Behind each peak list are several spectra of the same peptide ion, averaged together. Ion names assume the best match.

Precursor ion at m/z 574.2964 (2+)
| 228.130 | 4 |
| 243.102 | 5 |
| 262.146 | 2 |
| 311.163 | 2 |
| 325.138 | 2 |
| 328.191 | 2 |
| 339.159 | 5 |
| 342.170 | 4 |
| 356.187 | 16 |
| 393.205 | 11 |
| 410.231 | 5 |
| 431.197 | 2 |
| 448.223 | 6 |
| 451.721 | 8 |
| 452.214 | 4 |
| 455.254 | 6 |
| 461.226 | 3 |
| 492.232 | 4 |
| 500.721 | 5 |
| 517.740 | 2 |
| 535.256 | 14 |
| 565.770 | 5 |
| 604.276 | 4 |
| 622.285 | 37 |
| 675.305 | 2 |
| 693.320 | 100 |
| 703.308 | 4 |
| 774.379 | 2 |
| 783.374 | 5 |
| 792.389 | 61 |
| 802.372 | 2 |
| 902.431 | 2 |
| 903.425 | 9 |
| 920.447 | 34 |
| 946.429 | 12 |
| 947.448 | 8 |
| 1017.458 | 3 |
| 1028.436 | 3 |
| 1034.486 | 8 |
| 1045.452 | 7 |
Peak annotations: 262.146 (y2 +SR); 448.223 (y3 +W); 535.256 (y4 +S); 622.285 (y5 +S); 693.320 (y6 +A); 792.389 (y7 +V); 920.447 (y8 +Q); 1034.486 (y9 +N); 517.740 (y9(2+)); 228.130 (b2 +LN); 356.187 (b3 +Q); 455.254 (b4 +V); 431.197 (y3-NH3); 604.276 (y5-H2O); 675.305 (y6-H2O); 774.379 (y7-H2O); 902.431 (y8-H2O); 903.425 (y8-NH3); 451.721 (y8-H2O(2+)); 452.214 (y8-NH3(2+)); 1017.458 (y9-NH3); 339.159 (b3-NH3); 328.191 (a3); 565.770 (prec-NH3(2+)); 243.102 (int NQ); 342.170 (int NQV)
Peptide: LNQVASSWSR
P(correct): 0.99
Modified residues: none; Formula: C49H78N16O16; Calculated mass: 1146.5782 Da; Matched intensity: 83%; Bond coverage: 8 of 9; Order taken from the database: S9-R10

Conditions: The biological material was derived from Zea mays. Acquired with CID fragmentation.